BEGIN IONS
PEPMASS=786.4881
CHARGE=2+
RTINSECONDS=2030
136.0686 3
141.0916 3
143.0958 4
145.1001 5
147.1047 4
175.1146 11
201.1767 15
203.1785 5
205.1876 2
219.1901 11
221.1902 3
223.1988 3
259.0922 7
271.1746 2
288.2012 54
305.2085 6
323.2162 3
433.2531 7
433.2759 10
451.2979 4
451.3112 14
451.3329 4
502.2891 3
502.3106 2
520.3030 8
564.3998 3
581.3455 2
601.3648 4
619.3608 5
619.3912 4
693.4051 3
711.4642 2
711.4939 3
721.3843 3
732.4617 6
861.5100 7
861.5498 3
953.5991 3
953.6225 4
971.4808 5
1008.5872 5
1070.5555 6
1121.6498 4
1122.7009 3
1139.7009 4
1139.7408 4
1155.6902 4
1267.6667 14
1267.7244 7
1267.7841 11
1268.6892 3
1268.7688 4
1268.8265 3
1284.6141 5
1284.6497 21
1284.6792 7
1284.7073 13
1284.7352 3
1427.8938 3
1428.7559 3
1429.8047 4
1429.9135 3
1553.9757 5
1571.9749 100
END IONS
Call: (+304.21)-QSVLEFLK(+304.21) (fairly high)
PTMs: an iTRAQ 8-plex tag on the N-terminus and an iTRAQ 8-plex tag on K8
Molecular formula: C59[13C]14H122N16[15N]2O19
Monoisotopic mass: 1570.9544 Da
Intensity explained: 15%
Backbone bonds with an ion: 7 of 7
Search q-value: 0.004
Observed mass: 1570.962 Da
Stretches of unproven order: none
Peaks accounted for: {"y(1) +K(+304.21)": 451.3112, "y(2) +L": 564.3998, "y(3) +F": 711.4642, "y(5) +LE": 953.5991, "y(7) +SV": 1139.7009, "b(1) +(+304.21)-Q": 433.2759, "b(2) +S": 520.3030, "b(3) +V": 619.3608, "b(4) +L": 732.4617, "b(5) +E": 861.5100, "b(7) +FL": 1121.6498, "b(2)-H2O": 502.2891, "b(3)-H2O": 601.3648}

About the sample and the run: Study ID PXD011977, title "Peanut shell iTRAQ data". The sample analysed here came from Arachis hypogaea. The sample: run type: fraction series; material: shell; extract: high-pH reversed-phase peptide fraction; itraq channels: mixed treatment conditions. Enzyme used for proteolysis: trypsin. The experiment used TripleTOF 5600 as its mass spectrometer.